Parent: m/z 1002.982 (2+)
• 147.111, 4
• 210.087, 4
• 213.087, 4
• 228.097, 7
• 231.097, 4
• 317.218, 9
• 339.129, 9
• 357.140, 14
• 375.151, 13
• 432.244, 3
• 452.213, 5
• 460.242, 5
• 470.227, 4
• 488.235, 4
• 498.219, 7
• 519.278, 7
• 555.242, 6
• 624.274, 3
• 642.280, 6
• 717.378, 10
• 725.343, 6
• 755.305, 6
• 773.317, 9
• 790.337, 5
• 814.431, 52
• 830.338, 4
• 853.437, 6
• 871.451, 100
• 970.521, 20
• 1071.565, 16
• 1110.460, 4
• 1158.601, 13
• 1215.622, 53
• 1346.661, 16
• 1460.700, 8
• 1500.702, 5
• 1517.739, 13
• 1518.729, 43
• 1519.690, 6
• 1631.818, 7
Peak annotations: y1 (147.111), y3 (317.218), y4 (432.244), y5 (519.278), y7 (717.378), y8 (814.431), y9 (871.451), y10 (970.521), y11 (1071.565), y12 (1158.601), y13 (1215.622), y14 (1346.661), y15 (1460.700), y16 (1517.739), b4 (375.151), b5 (488.235), b8 (790.337), y9-H2O (853.437), y16-NH3 (1500.702), b3-H2O (228.097), b4-H2O (357.140), b5-H2O (470.227), b7-NH3 (642.280), b8-NH3 (773.317), b9-NH3 (830.338), a5 (460.242), int TE-H2O (213.087), int TE (231.097), int PPTSN(+0.98) (498.219), int PPTSN(+0.98)G (555.242)
First choice: GSTEIGNMGSTVGPPTSN(+0.98)GIK, 99%
Modifications: deamidation on N18
Calculated mass: 2003.9470 Da
Matched intensity: 82%
Bond coverage: 15 of 20
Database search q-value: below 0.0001
Source protein: cutinase (SMACR_04107, A0A8S8ZK85)

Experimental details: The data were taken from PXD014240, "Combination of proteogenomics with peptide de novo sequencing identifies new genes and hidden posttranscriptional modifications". Taxonomy: Sordaria macrospora. Recorded for this sample: strain: R19027 (wild type); genotype: wild type; genome: PRJNA391581; material: mycelium; time: 7 days; medium: BMM liquid medium; method: trypsin digestion, pH 8. Digestion of the proteins employed trypsin.